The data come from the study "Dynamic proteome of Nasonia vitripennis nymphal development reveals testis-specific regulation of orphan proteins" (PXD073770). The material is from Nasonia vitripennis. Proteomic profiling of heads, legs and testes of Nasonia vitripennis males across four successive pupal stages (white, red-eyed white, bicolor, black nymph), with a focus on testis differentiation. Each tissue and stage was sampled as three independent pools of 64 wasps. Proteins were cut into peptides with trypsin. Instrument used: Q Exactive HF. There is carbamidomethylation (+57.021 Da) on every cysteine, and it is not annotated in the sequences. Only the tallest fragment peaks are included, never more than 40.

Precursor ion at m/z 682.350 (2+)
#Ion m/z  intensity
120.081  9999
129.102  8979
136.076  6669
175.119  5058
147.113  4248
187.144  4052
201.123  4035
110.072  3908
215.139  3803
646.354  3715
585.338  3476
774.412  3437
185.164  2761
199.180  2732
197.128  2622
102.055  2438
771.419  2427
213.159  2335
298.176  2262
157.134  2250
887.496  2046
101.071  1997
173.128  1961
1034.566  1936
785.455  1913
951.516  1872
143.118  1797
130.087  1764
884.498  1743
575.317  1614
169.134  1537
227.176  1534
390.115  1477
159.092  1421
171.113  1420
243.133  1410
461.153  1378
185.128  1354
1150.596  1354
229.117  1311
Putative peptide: EAEFLQALESAR, probability 0.90
Chemical formula: C59H94N16O21 | Theoretical neutral mass: 1362.6779 Da | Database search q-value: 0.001 | Observed mass: 1362.685 Da
Fragment annotation: {"101.07": "immonium Q", "102.06": "a1+", "120.08": "immonium F", "175.12": "y1+", "575.32": "y5+", "646.35": "y6+", "774.41": "y7+", "887.50": "y8+", "1034.57": "y9+"}